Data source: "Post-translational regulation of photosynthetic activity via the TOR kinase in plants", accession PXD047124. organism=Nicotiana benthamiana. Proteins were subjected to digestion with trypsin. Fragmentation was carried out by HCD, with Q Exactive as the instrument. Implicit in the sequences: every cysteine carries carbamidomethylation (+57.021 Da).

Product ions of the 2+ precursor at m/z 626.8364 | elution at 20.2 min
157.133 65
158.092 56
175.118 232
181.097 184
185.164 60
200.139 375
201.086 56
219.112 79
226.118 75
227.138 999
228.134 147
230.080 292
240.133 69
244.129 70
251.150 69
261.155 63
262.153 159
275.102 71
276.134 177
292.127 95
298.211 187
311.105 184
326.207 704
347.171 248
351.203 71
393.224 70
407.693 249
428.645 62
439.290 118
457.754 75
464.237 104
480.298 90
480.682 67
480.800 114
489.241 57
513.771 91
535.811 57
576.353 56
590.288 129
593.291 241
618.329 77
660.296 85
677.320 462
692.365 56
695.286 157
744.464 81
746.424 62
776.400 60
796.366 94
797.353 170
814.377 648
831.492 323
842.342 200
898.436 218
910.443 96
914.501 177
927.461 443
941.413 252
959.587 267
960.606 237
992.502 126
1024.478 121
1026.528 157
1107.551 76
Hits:
* (ac)-ALVLHSTNNNK: 99%
PTMs: acetylation on the N-terminus | Formula: C53H89N17O18 | Calculated monoisotopic mass: 1251.6571 Da | Precursor mass error: +0.9 ppm | Explained intensity: 46% | Backbone bonds with an ion: 7 of 10 | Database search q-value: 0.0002 | Measured neutral mass: 1251.658 Da | Order not fixed by the main ion series: A1-L2, N10-K11
Peak annotations: 227.138 (b2); 244.129 (y2-NH3); 251.150 (internal LH); 261.155 (y2); 298.211 (a3); 326.207 (b3); 407.693 (y7²⁺); 439.290 (b4); 464.237 (y8²⁺); 489.241 (y4); 513.771 (y9²⁺); 576.353 (b5); 590.288 (y5); 660.296 (y6-NH3); 677.320 (y6); 746.424 (b7-H2O); 796.366 (y7-H2O); 797.353 (y7-NH3); 814.377 (y7); 910.443 (y8-NH3); 927.461 (y8); 1026.528 (y9)